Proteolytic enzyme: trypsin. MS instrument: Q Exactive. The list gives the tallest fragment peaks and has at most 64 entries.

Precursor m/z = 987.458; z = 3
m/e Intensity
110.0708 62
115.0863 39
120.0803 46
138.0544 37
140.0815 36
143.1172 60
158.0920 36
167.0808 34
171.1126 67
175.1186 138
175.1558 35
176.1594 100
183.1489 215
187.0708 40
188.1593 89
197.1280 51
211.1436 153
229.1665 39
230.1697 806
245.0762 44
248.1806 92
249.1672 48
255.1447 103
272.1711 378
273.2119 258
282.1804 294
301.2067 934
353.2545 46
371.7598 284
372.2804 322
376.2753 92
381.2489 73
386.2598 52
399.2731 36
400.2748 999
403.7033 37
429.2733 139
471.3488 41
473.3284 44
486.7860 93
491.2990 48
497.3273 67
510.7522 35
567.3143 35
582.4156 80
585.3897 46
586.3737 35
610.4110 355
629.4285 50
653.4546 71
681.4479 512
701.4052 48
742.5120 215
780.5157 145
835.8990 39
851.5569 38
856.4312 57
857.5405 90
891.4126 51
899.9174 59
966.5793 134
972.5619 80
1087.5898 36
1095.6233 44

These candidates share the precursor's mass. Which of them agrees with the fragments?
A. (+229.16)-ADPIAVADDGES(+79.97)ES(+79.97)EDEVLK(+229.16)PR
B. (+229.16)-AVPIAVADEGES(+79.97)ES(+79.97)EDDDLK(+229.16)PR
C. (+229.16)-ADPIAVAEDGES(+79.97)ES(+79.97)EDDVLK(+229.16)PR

Answer: B, (+229.16)-AVPIAVADEGES(+79.97)ES(+79.97)EDDDLK(+229.16)PR.

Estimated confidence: confident, 99%
Fragment ions: 175.1186 -> y1+, 272.1711 -> y2+, 629.4285 -> y3+, 742.5120 -> y4+, 371.7598 -> y4++, 857.5405 -> y5+, 429.2733 -> y5++, 972.5619 -> y6+, 486.7860 -> y6++, 1087.5898 -> y7+, 301.2067 -> b1+, 400.2748 -> b2+, 497.3273 -> b3+, 610.4110 -> b4+, 681.4479 -> b5+, 780.5157 -> b6+, 851.5569 -> b7+, 966.5793 -> b8+, 1095.6233 -> b9+, 158.0920 -> y1-NH3+, 255.1447 -> y2-NH3+, 273.2119 -> a1+, 372.2804 -> a2+, 582.4156 -> a4+, 653.4546 -> a5+, 143.1172 -> internal AV-CO, 171.1126 -> internal AV, 183.1489 -> internal PI-CO, 187.0708 -> internal AD, 197.1280 -> internal VP, 211.1436 -> internal PI, 245.0762 -> internal DE, 282.1804 -> internal PIA, 381.2489 -> internal VPIA, 471.3488 -> internal LK(+229.16), 567.3143 -> internal PIAVAD, 586.3737 -> internal DLK(+229.16), 701.4052 -> internal DDLK(+229.16), 230.1697 -> cleaved tag